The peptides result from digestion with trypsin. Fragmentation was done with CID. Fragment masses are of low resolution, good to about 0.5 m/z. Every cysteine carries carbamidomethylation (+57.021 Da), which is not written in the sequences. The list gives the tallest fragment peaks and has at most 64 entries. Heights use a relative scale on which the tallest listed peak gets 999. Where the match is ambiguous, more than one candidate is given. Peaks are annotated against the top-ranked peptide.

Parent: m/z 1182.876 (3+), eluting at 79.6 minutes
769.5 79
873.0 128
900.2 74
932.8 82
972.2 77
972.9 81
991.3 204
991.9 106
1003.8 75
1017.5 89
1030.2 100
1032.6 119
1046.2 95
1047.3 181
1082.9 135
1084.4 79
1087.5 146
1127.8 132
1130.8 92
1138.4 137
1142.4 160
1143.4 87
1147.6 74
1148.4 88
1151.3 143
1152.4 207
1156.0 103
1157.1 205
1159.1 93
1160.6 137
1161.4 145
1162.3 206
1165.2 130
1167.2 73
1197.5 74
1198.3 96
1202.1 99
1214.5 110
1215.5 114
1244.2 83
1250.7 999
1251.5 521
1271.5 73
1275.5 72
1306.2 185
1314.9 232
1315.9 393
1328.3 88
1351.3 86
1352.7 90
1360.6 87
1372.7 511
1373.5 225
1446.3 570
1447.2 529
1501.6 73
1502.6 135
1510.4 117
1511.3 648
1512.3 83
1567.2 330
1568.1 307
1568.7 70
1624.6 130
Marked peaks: y10 at 1214.5 | y14^2 at 873.0 | y17^2 at 1030.2 | y18^2 at 1087.5 | y20^2 at 1202.1 | y21^2 at 1250.7 | y23^2 at 1372.7 | y24^2 at 1446.3 | y26^2 at 1567.2 | y27^3 at 1082.9 | b8 at 1047.3 | b19^2 at 1167.2 | b20^2 at 1215.5 | y10-NH3 at 1197.5 | y11-H2O at 1352.7 | y25-H2O^2 at 1501.6 | y16^2 or b16-H2O^2 at 972.9
Suggested sequence: WNILEFDEPTENDAQCLTRPYYSDVDVTR
Conf.: very high
Chemical formula: C155H228N40O54S
Intensity explained: 34%
Cleavages seen: 11 of 28
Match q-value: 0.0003
Residues whose order the peaks leave open: W1-N2, L4-E5, D7-E8, T10-E11, D13-Q15, C16-R19, Y21-R29